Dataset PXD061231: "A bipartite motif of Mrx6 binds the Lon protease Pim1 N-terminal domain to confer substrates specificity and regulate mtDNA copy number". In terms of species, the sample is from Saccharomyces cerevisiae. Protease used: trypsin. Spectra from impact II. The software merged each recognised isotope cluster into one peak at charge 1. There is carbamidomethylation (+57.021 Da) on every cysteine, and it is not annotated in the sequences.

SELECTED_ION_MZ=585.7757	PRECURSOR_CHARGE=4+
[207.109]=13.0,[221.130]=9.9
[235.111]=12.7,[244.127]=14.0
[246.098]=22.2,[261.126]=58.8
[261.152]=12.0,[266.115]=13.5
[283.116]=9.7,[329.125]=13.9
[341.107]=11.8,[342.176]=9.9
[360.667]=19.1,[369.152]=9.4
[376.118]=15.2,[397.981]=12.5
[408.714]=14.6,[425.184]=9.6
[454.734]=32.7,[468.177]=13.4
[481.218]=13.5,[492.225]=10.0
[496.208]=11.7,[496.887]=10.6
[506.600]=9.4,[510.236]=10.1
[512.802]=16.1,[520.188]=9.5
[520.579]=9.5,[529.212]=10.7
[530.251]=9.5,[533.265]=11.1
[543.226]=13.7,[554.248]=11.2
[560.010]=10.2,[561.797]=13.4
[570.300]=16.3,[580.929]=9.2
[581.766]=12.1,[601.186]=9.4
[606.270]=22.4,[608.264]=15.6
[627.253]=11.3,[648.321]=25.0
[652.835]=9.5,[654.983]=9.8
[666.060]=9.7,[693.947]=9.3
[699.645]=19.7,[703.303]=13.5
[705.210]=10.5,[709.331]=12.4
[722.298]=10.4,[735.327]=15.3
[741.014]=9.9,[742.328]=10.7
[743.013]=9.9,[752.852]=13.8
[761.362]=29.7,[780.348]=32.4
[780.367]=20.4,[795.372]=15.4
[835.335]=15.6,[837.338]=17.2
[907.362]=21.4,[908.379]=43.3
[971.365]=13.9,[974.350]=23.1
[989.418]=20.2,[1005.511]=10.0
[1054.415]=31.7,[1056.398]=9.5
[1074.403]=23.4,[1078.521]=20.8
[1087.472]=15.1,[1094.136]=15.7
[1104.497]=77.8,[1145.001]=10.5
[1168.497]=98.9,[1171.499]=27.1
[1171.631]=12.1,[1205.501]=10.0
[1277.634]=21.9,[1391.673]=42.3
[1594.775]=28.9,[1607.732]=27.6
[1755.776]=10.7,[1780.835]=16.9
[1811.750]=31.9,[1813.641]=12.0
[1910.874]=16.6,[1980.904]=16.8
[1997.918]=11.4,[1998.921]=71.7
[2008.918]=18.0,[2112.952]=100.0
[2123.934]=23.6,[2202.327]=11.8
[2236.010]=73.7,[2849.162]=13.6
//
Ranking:
#1 NINSDSDRSNDTIKQNNYNK, probability 0.90
Modifications: none
Elemental formula: C93H150N32O39
Precursor mass error: -0.0 ppm
Bonds covered: 8 of 19
Taxon: Saccharomyces cerevisiae
Precursor neutral mass: 2339.074 Da
What each peak is:
261.152	y2
780.367	y6
454.734	y7++
561.797	y9++
1594.775	y13
1998.921	y17
2112.952	y18
342.176	b3
989.418	b9
244.127	y2-NH3
261.126	y4-NH3++
1980.904	y17-H2O
1104.497	y19-H2O++
543.226	b10-H2O++